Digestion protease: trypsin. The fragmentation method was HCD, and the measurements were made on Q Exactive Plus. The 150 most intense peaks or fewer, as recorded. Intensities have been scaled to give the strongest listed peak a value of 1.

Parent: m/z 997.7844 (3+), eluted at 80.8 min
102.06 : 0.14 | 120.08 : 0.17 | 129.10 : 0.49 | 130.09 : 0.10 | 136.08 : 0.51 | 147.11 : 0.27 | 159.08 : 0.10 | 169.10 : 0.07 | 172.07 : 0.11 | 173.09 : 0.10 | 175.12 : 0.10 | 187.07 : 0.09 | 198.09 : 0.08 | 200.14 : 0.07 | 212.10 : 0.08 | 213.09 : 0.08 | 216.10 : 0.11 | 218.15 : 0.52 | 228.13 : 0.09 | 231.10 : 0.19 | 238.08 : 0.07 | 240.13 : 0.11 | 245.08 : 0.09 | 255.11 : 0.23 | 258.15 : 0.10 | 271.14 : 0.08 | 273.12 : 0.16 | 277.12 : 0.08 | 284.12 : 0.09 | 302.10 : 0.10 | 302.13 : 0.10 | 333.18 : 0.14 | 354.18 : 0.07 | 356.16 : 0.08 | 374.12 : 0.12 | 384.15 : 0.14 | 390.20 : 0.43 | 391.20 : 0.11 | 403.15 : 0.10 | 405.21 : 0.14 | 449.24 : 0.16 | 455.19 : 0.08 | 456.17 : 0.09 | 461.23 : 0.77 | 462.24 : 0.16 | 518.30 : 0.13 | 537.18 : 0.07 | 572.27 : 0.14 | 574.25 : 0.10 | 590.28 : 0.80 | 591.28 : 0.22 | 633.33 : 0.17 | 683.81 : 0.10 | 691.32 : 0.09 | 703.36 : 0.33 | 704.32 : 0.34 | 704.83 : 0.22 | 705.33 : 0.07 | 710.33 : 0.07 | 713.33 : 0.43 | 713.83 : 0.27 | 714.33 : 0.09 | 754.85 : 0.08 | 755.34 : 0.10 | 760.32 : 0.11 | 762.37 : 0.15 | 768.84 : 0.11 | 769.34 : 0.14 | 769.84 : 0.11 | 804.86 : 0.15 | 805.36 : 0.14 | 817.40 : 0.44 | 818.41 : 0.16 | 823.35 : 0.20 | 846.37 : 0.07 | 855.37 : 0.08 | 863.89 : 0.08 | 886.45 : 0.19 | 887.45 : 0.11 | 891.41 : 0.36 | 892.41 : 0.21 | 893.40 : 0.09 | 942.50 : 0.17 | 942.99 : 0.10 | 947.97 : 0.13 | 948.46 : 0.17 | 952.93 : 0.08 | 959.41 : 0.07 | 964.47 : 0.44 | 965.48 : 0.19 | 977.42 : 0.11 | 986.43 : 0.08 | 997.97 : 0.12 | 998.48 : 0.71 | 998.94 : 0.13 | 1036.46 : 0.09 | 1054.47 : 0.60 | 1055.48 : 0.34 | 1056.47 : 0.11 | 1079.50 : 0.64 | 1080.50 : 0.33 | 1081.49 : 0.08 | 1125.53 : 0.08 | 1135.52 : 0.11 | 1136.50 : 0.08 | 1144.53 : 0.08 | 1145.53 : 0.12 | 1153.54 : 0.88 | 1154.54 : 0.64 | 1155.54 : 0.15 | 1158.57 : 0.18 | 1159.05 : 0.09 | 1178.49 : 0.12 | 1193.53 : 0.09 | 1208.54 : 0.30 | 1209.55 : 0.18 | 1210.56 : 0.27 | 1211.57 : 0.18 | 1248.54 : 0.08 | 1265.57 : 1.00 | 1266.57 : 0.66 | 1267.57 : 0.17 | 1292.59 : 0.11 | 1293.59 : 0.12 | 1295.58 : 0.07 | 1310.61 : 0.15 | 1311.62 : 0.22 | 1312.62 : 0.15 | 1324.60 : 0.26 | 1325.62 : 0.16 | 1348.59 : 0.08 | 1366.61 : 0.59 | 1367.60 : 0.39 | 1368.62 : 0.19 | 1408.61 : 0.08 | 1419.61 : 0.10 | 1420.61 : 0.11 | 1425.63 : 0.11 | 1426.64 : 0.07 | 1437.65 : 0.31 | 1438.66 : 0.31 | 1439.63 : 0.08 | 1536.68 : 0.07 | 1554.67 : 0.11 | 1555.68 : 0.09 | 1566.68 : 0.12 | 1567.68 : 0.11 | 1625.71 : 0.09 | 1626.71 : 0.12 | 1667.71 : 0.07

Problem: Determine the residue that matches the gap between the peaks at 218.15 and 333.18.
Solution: A difference of 115.03 is observed; it matches aspartate (D), residue mass 115.03.

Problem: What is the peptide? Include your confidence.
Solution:
- KFELDEEYVGNTEATGEDFNIEAGDAK, probability 99%

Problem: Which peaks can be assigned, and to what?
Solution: 147.11: y1+, 218.15: y2+, 333.18: y3+, 390.20: y4+, 461.23: y5+, 590.28: y6+, 703.36: y7+, 817.40: y8+, 964.47: y9+, 1079.50: y10+, 1208.54: y11+, 1265.57: y12+, 1366.61: y13+, 683.81: y13++, 1437.65: y14+, 405.21: b3+, 518.30: b4+, 633.33: b5+, 762.37: b6+, 891.41: b7+, 1054.47: b8+, 1153.54: b9+, 1210.56: b10+, 1324.60: b11+, 713.33: b12++, 863.89: b15++, 129.10: y1-H2O+, 130.09: y1-NH3+, 200.14: y2-H2O+, 572.27: y6-H2O+, 1248.54: y12-NH3+, 1348.59: y13-H2O+, 1420.61: y14-NH3+, 710.33: y14-H2O++, 1036.46: b8-H2O+, 1193.53: b10-NH3+, 704.32: b12-H2O++, 1536.68: b13-H2O+, 768.84: b13-H2O++, 769.34: b13-NH3++, 159.08: int(TG), 172.07: int(GN), 173.09: int(AT), 187.07: int(GE), 198.09: int(NT-H2O), 213.09: int(TE-H2O), 216.10: int(NT), 228.13: int(NI), 231.10: int(TE), 245.08: int(DE), 255.11: int(GNT-H2O), 271.14: int(VGN), 273.12: int(GNT), 277.12: int(FE), 284.12: int(TEA-H2O), 302.10: int(GED), 302.13: int(TEA), 374.12: int(DEE), 403.15: int(TGED), 537.18: int(DEEY), 102.06: imm. E, 120.08: imm. F, 136.08: imm. Y, 391.20: y4+ 13C, 462.24: y5+ 13C, 591.28: y6+ 13C, 704.83: b12-H2O++ 13C, 705.33: b12-H2O++ 13C2, 713.83: b12++ 13C, 714.33: b12++ 13C2, 769.84: b13-NH3++ 13C, 818.41: y8+ 13C, 892.41: b7+ 13C, 965.48: y9+ 13C, 1055.48: b8+ 13C, 1080.50: y10+ 13C, 1154.54: b9+ 13C, 1155.54: b9+ 13C2, 1209.55: y11+ 13C, 1211.57: b10+ 13C, 1266.57: y12+ 13C, 1267.57: y12+ 13C2, 1367.60: y13+ 13C, 1368.62: y13+ 13C2, 1438.66: y14+ 13C

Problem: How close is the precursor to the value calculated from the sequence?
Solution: The calculated value is m/z 997.7841, and the resulting error is +0.3 ppm.

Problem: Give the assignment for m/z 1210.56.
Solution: The peak at m/z 1210.56 belongs to b10+, i.e. the first 10 residues (KFELDEEYVG), charge 1+.